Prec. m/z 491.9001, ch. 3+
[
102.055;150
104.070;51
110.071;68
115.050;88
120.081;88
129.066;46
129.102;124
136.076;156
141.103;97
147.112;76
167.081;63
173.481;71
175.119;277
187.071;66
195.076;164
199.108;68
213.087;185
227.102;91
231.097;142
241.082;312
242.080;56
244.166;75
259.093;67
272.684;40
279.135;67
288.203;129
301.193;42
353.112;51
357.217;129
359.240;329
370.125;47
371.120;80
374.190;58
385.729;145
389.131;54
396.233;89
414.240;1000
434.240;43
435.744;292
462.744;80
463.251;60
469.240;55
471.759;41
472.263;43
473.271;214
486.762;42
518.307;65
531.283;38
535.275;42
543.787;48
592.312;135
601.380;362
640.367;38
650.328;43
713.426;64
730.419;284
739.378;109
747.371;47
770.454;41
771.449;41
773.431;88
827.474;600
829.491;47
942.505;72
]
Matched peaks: y1 175.119; y2 288.203; y3 359.240; y4 601.380; y4 2+ 301.193; y5 730.419; y6 827.474; y6 2+ 414.240; y7 942.505; y7 2+ 471.759; y9 2+ 543.787; b2 259.093; y7-H2O 2+ 462.744; b2-H2O 241.082; b3-H2O 370.125; a1 102.055; a2 231.097; EG internal 187.071; PE-CO internal 199.108; DP internal 213.087; PE internal 227.102; EGSD internal 389.131; PEK[GG] internal 469.240; y7 2+ isotope 472.263
Interpretation: EEEGSDPEK[GG]ALR
Confidence: 99%
Chemical formula: C59H96N18O26; Calculated monoisotopic mass: 1472.6743 Da; Bonds covered: 9 of 11; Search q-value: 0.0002; Protein: Phospholipid-transporting ATPase ABCA3 (Abca3, Q8R420); Observed mass: 1472.678 Da

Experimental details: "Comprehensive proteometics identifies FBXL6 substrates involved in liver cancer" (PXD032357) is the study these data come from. organism=Mus musculus. The peptides result from digestion with trypsin. Acquisition: HCD on Orbitrap Fusion.